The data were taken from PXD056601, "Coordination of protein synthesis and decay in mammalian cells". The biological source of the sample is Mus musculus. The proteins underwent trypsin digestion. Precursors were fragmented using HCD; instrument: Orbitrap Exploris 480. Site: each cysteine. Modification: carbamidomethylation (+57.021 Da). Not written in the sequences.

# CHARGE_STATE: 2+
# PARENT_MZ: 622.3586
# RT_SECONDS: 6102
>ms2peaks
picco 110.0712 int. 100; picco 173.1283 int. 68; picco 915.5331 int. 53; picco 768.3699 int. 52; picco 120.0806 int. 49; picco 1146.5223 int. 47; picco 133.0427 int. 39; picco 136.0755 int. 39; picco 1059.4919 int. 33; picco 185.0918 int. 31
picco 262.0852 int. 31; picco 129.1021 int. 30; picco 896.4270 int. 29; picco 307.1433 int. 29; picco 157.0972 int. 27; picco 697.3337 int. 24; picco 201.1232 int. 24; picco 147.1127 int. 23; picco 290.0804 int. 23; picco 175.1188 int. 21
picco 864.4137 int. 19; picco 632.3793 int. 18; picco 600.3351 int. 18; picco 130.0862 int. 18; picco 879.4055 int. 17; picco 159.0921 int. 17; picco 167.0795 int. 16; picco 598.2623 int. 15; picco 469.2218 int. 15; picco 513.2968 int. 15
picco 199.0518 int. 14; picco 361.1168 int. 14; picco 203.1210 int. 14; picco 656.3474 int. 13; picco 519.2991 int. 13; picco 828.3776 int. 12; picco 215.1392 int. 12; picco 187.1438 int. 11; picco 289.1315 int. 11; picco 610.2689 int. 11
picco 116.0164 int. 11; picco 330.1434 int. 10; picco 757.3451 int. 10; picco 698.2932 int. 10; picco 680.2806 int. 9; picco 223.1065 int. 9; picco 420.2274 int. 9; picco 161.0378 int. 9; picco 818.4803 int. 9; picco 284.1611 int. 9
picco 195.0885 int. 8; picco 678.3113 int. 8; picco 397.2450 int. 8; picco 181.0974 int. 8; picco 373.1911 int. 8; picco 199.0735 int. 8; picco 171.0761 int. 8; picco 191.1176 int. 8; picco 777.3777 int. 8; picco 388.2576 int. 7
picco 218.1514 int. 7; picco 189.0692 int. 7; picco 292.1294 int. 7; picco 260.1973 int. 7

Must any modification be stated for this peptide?
No reportable modification.

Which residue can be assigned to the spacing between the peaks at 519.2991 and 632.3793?
Taking the difference yields 113.0802, in agreement with leucine or isoleucine (L/I), residue mass 113.0841.

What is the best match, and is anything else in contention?
SLQPSVLMQLK (secure)

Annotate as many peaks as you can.
y1 +K 147.11; y2 +L 260.20; y3 +Q 388.26; y4 +M 519.30; y5 +L 632.38; y7 +SV 818.48; y8 +P 915.53; b2 +SL 201.12; y1-H2O 129.10; y1-NH3 130.09; y9-H2O++ 513.30; a2 173.13; int(PSV) 284.16; int(LMQ) 373.19; int(PSVL) 397.25; int(PSVLMQ) 656.35
Further peaks fit a co-eluting peptide: CEAFGWHTIIVDGHSVEELCK, 4+, precursor 622.54. Ions: b2 290.08; y2 307.14; b3 361.12; y3 420.23; y5 678.31; y6 777.38; y7 864.41